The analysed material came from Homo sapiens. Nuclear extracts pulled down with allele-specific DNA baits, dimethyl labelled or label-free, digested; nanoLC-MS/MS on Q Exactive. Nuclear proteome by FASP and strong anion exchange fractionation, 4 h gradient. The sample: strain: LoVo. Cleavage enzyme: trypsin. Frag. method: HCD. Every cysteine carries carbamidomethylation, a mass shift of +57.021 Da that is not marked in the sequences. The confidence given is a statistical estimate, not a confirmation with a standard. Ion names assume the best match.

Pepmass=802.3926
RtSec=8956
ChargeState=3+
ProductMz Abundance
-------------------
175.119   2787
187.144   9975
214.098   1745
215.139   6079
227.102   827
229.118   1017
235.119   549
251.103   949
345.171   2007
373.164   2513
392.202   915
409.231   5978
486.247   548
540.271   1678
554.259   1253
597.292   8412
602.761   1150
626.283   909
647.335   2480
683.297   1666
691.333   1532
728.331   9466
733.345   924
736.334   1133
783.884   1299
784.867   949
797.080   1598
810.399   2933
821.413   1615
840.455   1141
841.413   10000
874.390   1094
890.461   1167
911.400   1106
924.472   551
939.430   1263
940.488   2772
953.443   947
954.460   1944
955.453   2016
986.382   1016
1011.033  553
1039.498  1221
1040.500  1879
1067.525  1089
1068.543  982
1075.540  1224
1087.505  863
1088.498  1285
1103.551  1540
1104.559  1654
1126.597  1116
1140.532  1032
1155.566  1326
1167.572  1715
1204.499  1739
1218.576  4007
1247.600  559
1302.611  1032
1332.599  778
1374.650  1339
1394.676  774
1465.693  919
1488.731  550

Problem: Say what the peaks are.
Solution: 175.119 [y1]; 229.118 [internal ID]; 235.119 [internal PH]; 392.202 [y3-NH3]; 409.231 [y3]; 486.247 [b4]; 540.271 [y4]; 597.292 [y5]; 728.331 [y6]; 733.345 [b13²⁺]; 736.334 [y13-NH3²⁺]; 841.413 [y7]; 940.488 [y8]; 1103.551 [y9]; 1104.559 [y9 isotope]; 1218.576 [y10]; 1302.611 [b12]; 1374.650 [y12]; 1465.693 [b13]; 1488.731 [y13]

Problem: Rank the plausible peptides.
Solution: (+43.01)-TIIDKSSENGVDYVIMGMPHR
P(correct): 99%
Other contenders: none close
Another precursor seems to contribute: KQELEVLTANIQDLKEEYSR/3 at m/z 802.76, with 554.259 [y4]; 683.297 [y5]; 924.472 [y7]; 1039.498 [y8]